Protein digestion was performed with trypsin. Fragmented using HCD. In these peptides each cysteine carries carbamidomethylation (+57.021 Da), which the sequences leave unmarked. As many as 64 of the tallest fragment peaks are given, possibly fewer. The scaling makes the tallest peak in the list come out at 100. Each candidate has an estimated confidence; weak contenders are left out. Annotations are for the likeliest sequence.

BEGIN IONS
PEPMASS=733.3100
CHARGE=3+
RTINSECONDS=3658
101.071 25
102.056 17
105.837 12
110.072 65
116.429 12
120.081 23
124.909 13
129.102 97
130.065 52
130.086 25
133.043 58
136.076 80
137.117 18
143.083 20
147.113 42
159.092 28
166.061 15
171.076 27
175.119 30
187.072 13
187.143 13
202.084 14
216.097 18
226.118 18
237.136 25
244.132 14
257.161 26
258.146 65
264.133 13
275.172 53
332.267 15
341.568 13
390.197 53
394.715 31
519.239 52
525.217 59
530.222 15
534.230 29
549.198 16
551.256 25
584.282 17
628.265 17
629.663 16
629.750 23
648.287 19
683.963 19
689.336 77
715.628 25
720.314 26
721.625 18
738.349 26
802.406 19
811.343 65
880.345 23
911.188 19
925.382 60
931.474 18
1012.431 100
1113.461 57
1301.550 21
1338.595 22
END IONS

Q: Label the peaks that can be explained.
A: 147.113 [y1] | 275.172 [y2] | 390.197 [y3] | 519.239 [y4] | 648.287 [y5] | 811.343 [y6] | 925.382 [y7] | 1012.431 [y8] | 1113.461 [y9] | 1301.550 [y11] | 551.256 [b5] | 129.102 [y1-H2O] | 130.086 [y1-NH3] | 257.161 [y2-H2O] | 258.146 [y2-NH3] | 534.230 [b5-NH3] | 720.314 [b6-NH3] | 880.345 [b7-NH3] | 628.265 [b11-H2O(2+)] | 101.071 [a1] | 216.097 [a2] | 202.084 [internal SN] | 102.056 [E immonium] | 110.072 [H immonium] | 133.043 [C(cam) immonium] | 136.076 [Y immonium] | 159.092 [W immonium]

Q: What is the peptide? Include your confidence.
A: QDGHLWCSTTSNYEQ[+0.9840]DQK
Confidence: 0.99

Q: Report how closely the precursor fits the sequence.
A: The m/z calculates to 733.3079, so the error is +2.9 ppm.

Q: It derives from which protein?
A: Fibronectin (FN1, P02751), residues 380 to 397.